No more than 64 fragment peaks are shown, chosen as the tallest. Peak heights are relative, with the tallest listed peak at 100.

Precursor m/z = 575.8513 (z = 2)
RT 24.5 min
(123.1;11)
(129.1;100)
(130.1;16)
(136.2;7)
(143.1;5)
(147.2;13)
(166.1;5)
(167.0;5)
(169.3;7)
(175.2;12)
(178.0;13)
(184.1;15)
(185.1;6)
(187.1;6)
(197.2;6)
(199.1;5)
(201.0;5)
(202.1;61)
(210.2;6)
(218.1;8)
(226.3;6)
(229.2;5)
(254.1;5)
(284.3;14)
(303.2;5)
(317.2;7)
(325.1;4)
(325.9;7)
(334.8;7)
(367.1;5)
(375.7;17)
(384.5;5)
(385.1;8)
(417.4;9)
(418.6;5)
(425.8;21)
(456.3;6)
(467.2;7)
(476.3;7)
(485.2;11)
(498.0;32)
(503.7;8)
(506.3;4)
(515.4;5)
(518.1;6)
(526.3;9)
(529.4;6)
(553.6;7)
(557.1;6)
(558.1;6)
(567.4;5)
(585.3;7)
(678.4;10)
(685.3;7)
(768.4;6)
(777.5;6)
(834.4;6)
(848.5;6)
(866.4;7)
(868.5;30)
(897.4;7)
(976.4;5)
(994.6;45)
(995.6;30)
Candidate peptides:
- (cam)-VPVIRPDVAK (90%)
Theoretical neutral mass: 1149.6870 Da
Precursor mass error: +0.9 ppm
Bond coverage: 7 of 9
Protein match: Propionyl-CoA carboxylase alpha chain, mitochondrial (Pcca, P14882)
Location: 558-567
Measured neutral mass: 1149.688 Da
Residues whose order the peaks leave open: V3-I4, P6-D7
Fragment matches: a1 = 129.1, y9 = 994.6, y9^2 = 498.0, y9 M+1 = 995.6, y1 = 147.2, y2 = 218.1, y8 = 897.4, y6 = 685.3, y3 = 317.2, y5 = 529.4, a2 = 226.3, b7 = 834.4, y2-17 = 201.0, b2 = 254.1, a3 = 325.1

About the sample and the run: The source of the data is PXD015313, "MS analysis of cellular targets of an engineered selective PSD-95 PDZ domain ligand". The sample under study is from Rattus norvegicus. Conditions of this sample: strain: Sprague-Dawley; material: brain lysate pull-down; extract: streptavidin pull-down, in-gel tryptic digest. Proteins were subjected to digestion with trypsin. Spectra were recorded on Orbitrap Fusion Lumos using HCD fragmentation. Fragment m/z values are accurate only to about 0.5.